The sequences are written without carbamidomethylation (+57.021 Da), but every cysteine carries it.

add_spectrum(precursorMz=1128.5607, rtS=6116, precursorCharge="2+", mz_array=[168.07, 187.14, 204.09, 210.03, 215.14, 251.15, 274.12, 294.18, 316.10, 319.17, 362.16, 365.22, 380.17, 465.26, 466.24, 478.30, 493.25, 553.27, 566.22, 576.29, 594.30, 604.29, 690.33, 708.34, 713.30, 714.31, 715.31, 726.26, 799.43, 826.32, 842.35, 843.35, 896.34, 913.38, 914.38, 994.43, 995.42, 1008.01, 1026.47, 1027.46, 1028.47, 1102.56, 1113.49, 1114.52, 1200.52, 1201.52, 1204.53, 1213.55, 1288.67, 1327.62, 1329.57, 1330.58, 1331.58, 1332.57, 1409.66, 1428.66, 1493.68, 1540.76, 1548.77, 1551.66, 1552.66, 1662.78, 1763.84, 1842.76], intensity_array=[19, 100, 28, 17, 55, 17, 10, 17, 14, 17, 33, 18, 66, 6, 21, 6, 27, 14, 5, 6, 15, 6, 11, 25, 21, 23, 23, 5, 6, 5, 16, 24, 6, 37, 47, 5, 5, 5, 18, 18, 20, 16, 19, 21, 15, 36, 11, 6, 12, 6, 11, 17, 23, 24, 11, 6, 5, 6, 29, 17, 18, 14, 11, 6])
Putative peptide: NQHLTNPYSVAMTSYALAFK (firm, 99%)
Mods: none
Molecular formula: C102H154N26O30S
Cleavages seen: 9 of 19
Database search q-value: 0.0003
Source protein: Complement C3 isoform X1 (LOC106564830, A0A1S3L7F1)
Protein positions: 1171-1190
Species: Salmo salar
Ion assignments:
y2 294.18
b3-H2O 362.16
y3 365.22
b3 380.17
a4 465.26
internal HLTN 466.24
y4 478.30
b4 493.25
b5-H2O 576.29
b5 594.30
b11-H2O^2+ 604.29
b6-H2O 690.33
b6 708.34
y7 799.43
y10 1102.56
y14 1548.77
y16 1763.84

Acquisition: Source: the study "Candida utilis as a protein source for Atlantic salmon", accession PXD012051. Taxonomy: Salmo salar. The sample: material: blood plasma. The proteins were cleaved with trypsin. Instrument = Q Exactive.